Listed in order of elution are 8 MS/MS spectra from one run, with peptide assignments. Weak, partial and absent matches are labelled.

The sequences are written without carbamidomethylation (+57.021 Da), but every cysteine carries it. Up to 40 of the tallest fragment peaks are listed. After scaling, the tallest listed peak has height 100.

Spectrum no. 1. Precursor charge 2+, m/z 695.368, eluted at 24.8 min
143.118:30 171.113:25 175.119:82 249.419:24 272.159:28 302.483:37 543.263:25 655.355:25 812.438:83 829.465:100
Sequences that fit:
1) GLTASMPGSSAVRR (0.90)
Assigned peaks:
| m/z | ion |
|---|---|
| 143.118 | a2 |
| 171.113 | b2 |
| 175.119 | y1 |
| 272.159 | b3 |
| 543.263 | b6-H2O |
| 812.438 | y8-NH3 |
| 829.465 | y8 |

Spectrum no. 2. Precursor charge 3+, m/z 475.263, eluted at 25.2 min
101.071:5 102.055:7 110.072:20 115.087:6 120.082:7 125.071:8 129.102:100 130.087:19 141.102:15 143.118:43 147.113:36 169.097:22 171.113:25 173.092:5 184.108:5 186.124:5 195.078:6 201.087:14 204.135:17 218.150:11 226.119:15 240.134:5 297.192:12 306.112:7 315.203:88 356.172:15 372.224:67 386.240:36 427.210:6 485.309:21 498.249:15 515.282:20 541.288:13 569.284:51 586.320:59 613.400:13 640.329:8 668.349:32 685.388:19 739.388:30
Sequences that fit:
1) FAHAAAVAVAEAPAK (0.99)
Assigned peaks:
| m/z | ion |
|---|---|
| 102.055 | imm(E) |
| 110.072 | imm(H) |
| 120.082 | imm(F) |
| 129.102 | y1-H2O |
| 130.087 | y1-NH3 |
| 141.102 | internal AP-CO |
| 143.118 | internal AV-CO |
| 147.113 | y1 |
| 169.097 | internal AP |
| 171.113 | internal AV |
| 173.092 | internal AE-CO |
| 201.087 | internal AE |
| 218.150 | y2 |
| 240.134 | internal APA |
| 297.192 | y3-H2O |
| 315.203 | y3 |
| 356.172 | b3 |
| 386.240 | y4 |
| 427.210 | b4 |
| 498.249 | b5 |
| 515.282 | y5 |
| 541.288 | a6 |
| 569.284 | b6 |
| 586.320 | y6 |
| 668.349 | b7 |
| 685.388 | y7 |
| 739.388 | b8 |

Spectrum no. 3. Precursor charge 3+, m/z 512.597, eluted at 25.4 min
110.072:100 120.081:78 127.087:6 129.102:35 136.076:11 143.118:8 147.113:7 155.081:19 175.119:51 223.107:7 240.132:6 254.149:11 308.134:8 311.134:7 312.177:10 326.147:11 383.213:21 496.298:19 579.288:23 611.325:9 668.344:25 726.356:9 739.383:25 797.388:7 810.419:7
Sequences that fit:
1) TSHPGVFAAGDLAHR (0.99)
Assigned peaks:
| m/z | ion |
|---|---|
| 110.072 | imm(H) |
| 120.081 | imm(F) |
| 127.087 | internal PG-CO |
| 155.081 | internal PG |
| 175.119 | y1 |
| 254.149 | internal PGV |
| 308.134 | b3-H2O |
| 312.177 | y2 |
| 326.147 | b3 |
| 383.213 | y3 |
| 496.298 | y4 |
| 579.288 | b6 |
| 611.325 | y5 |
| 668.344 | y6 |
| 726.356 | b7 |
| 739.383 | y7 |
| 797.388 | b8 |
| 810.419 | y8 |

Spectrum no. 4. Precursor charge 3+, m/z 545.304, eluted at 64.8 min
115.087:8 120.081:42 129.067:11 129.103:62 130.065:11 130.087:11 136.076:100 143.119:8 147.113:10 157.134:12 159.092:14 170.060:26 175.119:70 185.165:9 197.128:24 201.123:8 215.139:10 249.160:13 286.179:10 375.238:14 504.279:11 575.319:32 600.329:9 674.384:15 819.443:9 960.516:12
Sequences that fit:
1) IYGERDLLVAESLR (0.90)
Assigned peaks:
| m/z | ion |
|---|---|
| 136.076 | imm(Y) |
| 175.119 | y1 |
| 201.123 | internal SL |
| 249.160 | a2 |
| 375.238 | y3 |
| 504.279 | y4 |
| 575.319 | y5 |
| 674.384 | y6 |
| 960.516 | b8 |

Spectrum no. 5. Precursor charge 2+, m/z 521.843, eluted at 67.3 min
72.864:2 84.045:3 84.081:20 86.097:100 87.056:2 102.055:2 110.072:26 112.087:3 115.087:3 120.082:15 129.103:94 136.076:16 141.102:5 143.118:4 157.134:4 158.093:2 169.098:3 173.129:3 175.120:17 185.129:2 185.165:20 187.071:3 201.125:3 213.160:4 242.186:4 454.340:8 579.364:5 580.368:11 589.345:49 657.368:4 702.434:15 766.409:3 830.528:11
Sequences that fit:
1) VLKLPIFGR (0.99)
Assigned peaks:
| m/z | ion |
|---|---|
| 84.081 | imm(K-NH3) |
| 86.097 | imm(L/I) |
| 112.087 | imm(R-NH3) |
| 120.082 | imm(F) |
| 158.093 | y1-NH3 |
| 175.120 | y1 |
| 185.165 | a2 |
| 213.160 | b2 |
| 242.186 | internal LK |
| 454.340 | b4 |
| 589.345 | y5 |
| 702.434 | y6 |
| 830.528 | y7 |

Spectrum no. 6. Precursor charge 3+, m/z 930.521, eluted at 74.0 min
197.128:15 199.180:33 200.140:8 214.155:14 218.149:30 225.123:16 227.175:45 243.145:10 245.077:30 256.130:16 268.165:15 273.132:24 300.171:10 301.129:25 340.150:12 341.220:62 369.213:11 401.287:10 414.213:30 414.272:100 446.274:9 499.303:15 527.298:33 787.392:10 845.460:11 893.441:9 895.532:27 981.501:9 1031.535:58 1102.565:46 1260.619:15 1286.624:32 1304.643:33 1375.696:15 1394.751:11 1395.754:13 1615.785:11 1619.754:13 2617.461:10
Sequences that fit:
1) LLNWLVDVTVNKPHGAHPGVIDPVAK (0.90)
Assigned peaks:
| m/z | ion |
|---|---|
| 199.180 | a2 |
| 200.140 | y2-H2O |
| 218.149 | y2 |
| 227.175 | b2 |
| 268.165 | internal PVA |
| 341.220 | b3 |
| 414.213 | internal LNW |
| 414.272 | y4 |
| 499.303 | a4 |
| 527.298 | b4 |
| 895.532 | y9 |
| 1394.751 | y14 |
| 1395.754 | y14 M+1 |

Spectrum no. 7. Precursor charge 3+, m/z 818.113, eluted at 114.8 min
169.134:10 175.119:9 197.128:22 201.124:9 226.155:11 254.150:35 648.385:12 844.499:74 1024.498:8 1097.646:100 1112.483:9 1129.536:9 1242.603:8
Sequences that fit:
1) FAPGNTAAQVDGLLPGVPVIGFVGR (0.90)
Assigned peaks:
| m/z | ion |
|---|---|
| 169.134 | internal VP-CO |
| 175.119 | y1 |
| 197.128 | internal VP |
| 254.150 | internal PGV |
| 648.385 | y6 |
| 844.499 | y8 |
| 1097.646 | y11 |
| 1112.483 | b12-NH3 |
| 1129.536 | b12 |
| 1242.603 | b13 |

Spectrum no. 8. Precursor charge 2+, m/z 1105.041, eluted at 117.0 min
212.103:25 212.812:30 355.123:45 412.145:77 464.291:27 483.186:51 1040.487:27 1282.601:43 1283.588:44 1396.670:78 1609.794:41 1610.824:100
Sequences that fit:
1) EQDGAVTLIELACETDFVAK (0.60)
Assigned peaks:
| m/z | ion |
|---|---|
| 355.123 | b3-H2O |
| 412.145 | b4-H2O |
| 464.291 | y4 |
| 483.186 | b5-H2O |
| 1040.487 | y9 |
| 1282.601 | y11 |
| 1609.794 | y14 |

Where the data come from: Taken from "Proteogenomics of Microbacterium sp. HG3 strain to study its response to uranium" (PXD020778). The sample is from Microbacterium sp. Sample conditions: strain: HG3. The peptides result from digestion with trypsin. The instrument in this experiment was Q Exactive HF.